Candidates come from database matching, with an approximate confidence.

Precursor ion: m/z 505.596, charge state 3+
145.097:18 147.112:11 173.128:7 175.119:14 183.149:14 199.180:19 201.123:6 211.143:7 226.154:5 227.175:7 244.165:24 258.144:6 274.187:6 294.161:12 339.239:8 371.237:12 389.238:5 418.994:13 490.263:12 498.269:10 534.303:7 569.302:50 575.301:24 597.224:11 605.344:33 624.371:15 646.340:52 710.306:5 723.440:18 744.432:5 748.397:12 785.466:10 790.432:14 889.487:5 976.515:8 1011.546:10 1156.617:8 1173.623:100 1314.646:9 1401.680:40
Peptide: LSGSH[Carbamidomethyl]SQGVAYPVR
Probability correct: 0.40
Competing matches: [Carbamidomethyl]-LSGSHSQGVAYPVR, 0.35
These differ only in where the modification sits.
Peak identities (best match): 173.128 -> a2+; 175.119 -> y1+; 201.123 -> b2+; 258.144 -> b3+; 274.187 -> y2+; 371.237 -> y3+; 534.303 -> y4+; 605.344 -> y5+; 889.487 -> y8+; 976.515 -> y9+; 1314.646 -> y12+; 1401.680 -> y13+

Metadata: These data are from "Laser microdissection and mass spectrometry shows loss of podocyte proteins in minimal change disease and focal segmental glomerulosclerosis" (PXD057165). Organism(s): Homo sapiens. Conditions of this sample: material: kidney glomeruli (laser-microdissected, FFPE biopsy); clinical group: control (time zero kidney transplant). Enzyme used for proteolysis: trypsin. Instrument: Q Exactive.